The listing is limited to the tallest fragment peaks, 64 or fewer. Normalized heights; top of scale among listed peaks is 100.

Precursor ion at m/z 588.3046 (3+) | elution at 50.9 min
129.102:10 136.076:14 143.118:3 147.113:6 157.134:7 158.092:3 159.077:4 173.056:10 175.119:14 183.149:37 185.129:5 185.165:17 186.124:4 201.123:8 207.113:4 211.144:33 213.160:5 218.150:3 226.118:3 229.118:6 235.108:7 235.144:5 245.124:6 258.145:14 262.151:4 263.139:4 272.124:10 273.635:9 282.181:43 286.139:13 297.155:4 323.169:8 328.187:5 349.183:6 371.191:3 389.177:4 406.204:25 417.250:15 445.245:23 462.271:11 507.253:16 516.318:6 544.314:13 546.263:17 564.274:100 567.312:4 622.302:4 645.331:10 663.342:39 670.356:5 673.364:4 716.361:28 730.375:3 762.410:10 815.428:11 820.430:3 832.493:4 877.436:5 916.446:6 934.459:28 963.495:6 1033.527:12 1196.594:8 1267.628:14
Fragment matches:
mz,ion
564.274,y6
282.181,internal PLA
663.342,y7
183.149,internal IP-CO
211.144,internal IP
934.459,y10
406.204,y4
445.245,internal PLAY
546.263,y6-H2O
507.253,y5
258.145,a3
136.076,Imm-Y
175.119,y1
1267.628,y13
286.139,b3
544.314,internal PLAYV
1033.527,y11
815.428,y17-H2O(2+)
645.331,y7-H2O
762.410,y8
173.056,b2
272.124,internal VGD
273.635,y6-H2O(2+)
323.169,y7-H2O(2+)
1196.594,y12
157.134,internal LA-CO
235.108,internal AY
349.183,y3
916.446,y10-H2O
245.124,y2-NH3
235.144,internal YV-CO
877.436,y9
185.129,internal LA
263.139,internal YV
207.113,internal AY-CO
159.077,internal GT
389.177,y4-NH3
567.312,b6
262.151,y2
158.092,y1-NH3
730.375,b7
371.191,internal VGDV
Assignment: DGIPLAYVGDVVGTGSSR
Chance of being right: 99%
Could also be: n/a
Modifications: none; Monoisotopic mass: 1761.8897 Da; Precursor mass error: +1.3 ppm; Matched intensity: 79%; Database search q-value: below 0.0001; Protein match: Aconitate hydratase B (acnB, B6EL27); Residues: 229-246; Neutral mass: 1761.892 Da; Stretches of unproven order: D1-G2, P4-L5

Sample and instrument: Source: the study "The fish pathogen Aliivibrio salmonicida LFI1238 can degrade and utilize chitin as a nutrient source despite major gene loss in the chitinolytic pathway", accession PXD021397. In terms of species, the sample is from Aliivibrio salmonicida LFI1238. Recorded for this sample: strain: LFI1238; medium: minimal medium with 1% beta-chitin as sole carbon source; time: mid-exponential phase. The protein sample was treated with trypsin for digestion. These are HCD spectra acquired on Q Exactive.